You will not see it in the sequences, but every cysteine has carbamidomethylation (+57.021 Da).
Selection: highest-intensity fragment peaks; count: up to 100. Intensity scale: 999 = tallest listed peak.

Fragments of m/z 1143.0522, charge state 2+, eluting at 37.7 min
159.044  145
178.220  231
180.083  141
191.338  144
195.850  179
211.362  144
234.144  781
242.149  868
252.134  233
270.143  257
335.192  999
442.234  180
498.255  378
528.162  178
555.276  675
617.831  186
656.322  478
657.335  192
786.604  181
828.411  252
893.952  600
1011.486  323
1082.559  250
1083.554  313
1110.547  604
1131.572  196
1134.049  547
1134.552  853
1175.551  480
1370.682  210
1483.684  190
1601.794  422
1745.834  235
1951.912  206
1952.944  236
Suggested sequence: [+42.0106]-NINDGEAVRVPYSTATGYTSK (70%)
Assigned peaks:
mz,ion
234.144,y2
242.149,a2
252.134,b2-H2O
270.143,b2
335.192,y3
498.255,y4
555.276,y5
656.322,y6
828.411,y8
893.952,y17^2
1011.486,b9
1082.559,a10
1083.554,a10 isotope
1110.547,b10
1134.049,p-H2O^2
1134.552,p-NH3^2
1175.551,y11
1370.682,b12

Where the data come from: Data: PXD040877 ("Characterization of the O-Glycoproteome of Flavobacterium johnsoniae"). In terms of species, the sample is from Flavobacterium johnsoniae UW101. The sample: strain: UW101; extract: SDS-PAGE gel bands, trypsin digest. Enzymatic digestion was performed using trypsin. Recorded on Orbitrap Fusion Lumos.